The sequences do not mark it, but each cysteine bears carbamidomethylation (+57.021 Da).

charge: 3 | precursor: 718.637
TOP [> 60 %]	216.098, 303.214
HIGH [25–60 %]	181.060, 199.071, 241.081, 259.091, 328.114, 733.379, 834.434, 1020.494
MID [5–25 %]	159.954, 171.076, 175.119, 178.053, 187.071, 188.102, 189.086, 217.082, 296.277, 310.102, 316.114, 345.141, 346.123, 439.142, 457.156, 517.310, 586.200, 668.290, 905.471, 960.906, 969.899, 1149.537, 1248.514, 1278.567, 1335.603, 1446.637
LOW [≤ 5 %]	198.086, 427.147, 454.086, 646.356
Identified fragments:
175.119,y1
303.214,y2
517.310,y4
646.356,y5
733.379,y6
834.434,y7
905.471,y8
1020.494,y9
1149.537,y10
1278.567,y11
1335.603,y12
969.899,y17^2
216.098,b2
345.141,b3
1446.637,y13-H2O
960.906,y17-H2O^2
198.086,b2-H2O
199.071,b2-NH3
328.114,b3-NH3
457.156,b4-NH3
188.102,a2
171.076,int. TS-H2O
187.071,int. EG
189.086,int. TS
217.082,int. ES
241.081,int. EE-H2O
259.091,int. EE
316.114,int. EEG
346.123,int. EES
Ranked matches:
* SQEESEEGEEDATSEVDKR: near certain, 99%
PTMs: none
Elemental formula: C83H132N24O43
Matched intensity: 87%
Species: Homo sapiens

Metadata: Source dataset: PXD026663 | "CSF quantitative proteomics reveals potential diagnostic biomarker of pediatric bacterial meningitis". Source species: Homo sapiens. Sample details: material: cerebrospinal fluid. Protein digestion was performed with trypsin. The mass spectrometer used for acquisition was Q Exactive. Fragment peaks have been charge-reduced to 1+ wherever their charge could be determined.